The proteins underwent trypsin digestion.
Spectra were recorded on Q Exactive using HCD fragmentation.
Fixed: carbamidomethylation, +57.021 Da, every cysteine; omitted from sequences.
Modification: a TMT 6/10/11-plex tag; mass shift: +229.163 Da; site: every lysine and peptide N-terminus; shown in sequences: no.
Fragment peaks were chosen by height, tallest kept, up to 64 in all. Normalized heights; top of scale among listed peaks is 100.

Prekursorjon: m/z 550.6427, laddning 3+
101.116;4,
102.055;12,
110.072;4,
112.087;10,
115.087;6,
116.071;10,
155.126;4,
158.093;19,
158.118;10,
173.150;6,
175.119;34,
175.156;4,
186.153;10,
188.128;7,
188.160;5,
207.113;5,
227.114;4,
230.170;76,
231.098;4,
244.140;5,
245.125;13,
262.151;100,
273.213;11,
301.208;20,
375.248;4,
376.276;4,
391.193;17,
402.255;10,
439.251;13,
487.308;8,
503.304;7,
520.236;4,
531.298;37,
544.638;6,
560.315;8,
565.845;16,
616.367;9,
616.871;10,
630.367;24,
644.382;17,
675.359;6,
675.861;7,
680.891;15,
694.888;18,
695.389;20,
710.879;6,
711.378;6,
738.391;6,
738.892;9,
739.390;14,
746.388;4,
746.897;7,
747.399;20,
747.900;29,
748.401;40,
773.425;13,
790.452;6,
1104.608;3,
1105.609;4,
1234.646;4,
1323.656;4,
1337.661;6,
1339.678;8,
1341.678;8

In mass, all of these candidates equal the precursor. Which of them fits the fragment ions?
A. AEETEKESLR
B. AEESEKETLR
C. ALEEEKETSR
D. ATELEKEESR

D, that is, ATELEKEESR. Per candidate, the matched b and y ions number 4 for A, 4 for B, 6 for C and 15 for D.

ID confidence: secure
Assignments: y2 262.15, whole tag 230.17, b3 531.30, y1 175.12, b7(2+) 630.37, b8(2+) 13C 695.39, b1 301.21, y1-NH3 158.09, b8(2+) 694.89, y3 391.19, b4 644.38, b6(2+) 565.85, y2-NH3 245.13, b5 773.43, y5(2+) 439.25, Imm-E 102.06, a1 273.21, b2 402.26, Imm-R-NH3 112.09, int(EK) 487.31, y7(2+) 560.32, y9(2+) 13C 675.86, a3 503.30, y9(2+) 675.36, prec-H2O(3+) 544.64, y2-H2O 244.14, int(TE) 231.10, y4 520.24